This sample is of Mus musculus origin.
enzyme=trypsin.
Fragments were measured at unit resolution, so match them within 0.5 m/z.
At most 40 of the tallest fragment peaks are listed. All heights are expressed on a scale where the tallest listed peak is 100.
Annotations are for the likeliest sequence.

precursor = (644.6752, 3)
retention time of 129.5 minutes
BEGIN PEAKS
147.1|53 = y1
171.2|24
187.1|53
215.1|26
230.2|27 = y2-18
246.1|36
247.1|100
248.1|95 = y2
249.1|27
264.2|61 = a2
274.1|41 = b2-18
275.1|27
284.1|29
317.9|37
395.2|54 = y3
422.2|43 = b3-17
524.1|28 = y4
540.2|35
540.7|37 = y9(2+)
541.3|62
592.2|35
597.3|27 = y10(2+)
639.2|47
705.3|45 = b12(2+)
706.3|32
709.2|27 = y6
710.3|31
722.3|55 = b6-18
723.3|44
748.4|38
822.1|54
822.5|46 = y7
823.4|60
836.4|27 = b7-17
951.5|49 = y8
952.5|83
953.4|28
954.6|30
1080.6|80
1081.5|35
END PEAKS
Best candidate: QYFSTLIKELNAEFTK
How sure: almost certain
Modified residues: none
Share of listed intensity explained: 40%
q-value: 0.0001